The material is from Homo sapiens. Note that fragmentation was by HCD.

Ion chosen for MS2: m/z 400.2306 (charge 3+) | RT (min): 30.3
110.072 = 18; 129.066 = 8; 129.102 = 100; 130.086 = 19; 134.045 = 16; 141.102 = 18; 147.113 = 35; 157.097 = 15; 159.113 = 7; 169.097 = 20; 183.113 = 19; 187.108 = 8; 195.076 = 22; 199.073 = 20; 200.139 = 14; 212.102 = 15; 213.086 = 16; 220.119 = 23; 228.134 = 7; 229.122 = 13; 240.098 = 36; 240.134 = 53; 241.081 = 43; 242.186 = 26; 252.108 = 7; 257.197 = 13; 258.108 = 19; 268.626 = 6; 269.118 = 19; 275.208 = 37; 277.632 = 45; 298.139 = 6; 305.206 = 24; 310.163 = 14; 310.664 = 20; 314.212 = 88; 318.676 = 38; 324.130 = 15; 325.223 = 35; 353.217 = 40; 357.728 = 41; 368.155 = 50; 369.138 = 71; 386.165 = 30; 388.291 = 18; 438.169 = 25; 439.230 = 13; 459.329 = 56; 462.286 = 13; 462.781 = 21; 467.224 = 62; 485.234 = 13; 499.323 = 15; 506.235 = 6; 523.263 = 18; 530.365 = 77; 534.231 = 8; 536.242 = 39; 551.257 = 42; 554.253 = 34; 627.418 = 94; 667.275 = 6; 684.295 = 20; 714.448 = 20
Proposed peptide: QEQVSPAAIKK (confidence 0.99)
Modifications: none
Formula: C52H91N15O17
Precursor mass error: -1.5 ppm
Explained intensity: 66%
Bonds covered: 9 of 10
Protein match: Pyrroline-5-carboxylate reductase 1, mitochondrial (PYCR1, P32322)
Stretches of unproven order: Q1-E2
Peak labels:
147.11 → y1
275.21 → y2
388.29 → y3
459.33 → y4
530.37 → y5
627.42 → y6
314.21 → y6 2+
714.45 → y7
357.73 → y7 2+
258.11 → b2
386.17 → b3
485.23 → b4
129.10 → y1-H2O
130.09 → y1-NH3
257.20 → y2-H2O
462.29 → y9-H2O 2+
462.78 → y9-NH3 2+
240.10 → b2-H2O
241.08 → b2-NH3
368.16 → b3-H2O
369.14 → b3-NH3
467.22 → b4-H2O
554.25 → b5-H2O
141.10 → PA-CO internal
159.11 → VS-CO internal
169.10 → PA internal
187.11 → VS internal
200.14 → QV-CO internal
228.13 → QV internal
240.13 → PAA internal
242.19 → IK internal
353.22 → PAAI internal